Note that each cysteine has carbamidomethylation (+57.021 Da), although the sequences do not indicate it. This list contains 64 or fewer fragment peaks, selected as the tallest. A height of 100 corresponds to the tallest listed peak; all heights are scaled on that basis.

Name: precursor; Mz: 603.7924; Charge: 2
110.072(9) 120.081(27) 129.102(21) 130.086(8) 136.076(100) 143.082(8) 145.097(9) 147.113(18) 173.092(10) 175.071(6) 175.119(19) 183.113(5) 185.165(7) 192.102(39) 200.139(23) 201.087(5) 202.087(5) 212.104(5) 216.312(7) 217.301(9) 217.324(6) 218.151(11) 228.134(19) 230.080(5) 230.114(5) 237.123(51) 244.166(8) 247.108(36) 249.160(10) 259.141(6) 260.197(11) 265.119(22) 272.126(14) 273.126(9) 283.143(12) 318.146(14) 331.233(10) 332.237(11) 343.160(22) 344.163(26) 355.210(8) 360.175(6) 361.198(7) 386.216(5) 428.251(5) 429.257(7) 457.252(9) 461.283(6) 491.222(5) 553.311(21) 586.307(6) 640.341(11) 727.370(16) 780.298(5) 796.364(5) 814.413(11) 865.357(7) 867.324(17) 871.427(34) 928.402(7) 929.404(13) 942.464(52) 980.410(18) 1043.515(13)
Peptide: YTAGSSSPTHAK (0.99)
Chemical formula: C51H79N15O19 | Theoretical neutral mass: 1205.5677 Da | Explained intensity: 56% | Bond coverage: 10 of 11 | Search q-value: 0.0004 | Protein match: Claudin-11 (CLDN11, O75508) | Position in protein: 192-203 | Order not fixed by the main ion series: P8-T9
Labelled peaks: 136.08 is immonium Y; 942.46 is y10; 237.12 is a2; 247.11 is b2-H2O; 871.43 is y9; 200.14 is y2-H2O; 265.12 is b2; 129.10 is y1-H2O; 553.31 is y5; 147.11 is y1; 727.37 is y7; 272.13 is int SSP; 318.15 is b3-H2O; 1043.52 is y11; 640.34 is y6; 814.41 is y8; 218.15 is y2; 173.09 is int TA; 145.10 is int TA-CO; 110.07 is immonium H; 355.21 is y3; 130.09 is y1-NH3; 175.07 is int SS; 230.11 is int TAG; 212.10 is int TAG-H2O

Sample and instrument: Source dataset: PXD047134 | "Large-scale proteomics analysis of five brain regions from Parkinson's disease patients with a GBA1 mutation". Sample from Homo sapiens. Recorded for this sample: material: brain tissue; clinical group: control. For digestion, trypsin was used. The fragmentation method was HCD, and the measurements were made on Q Exactive HF.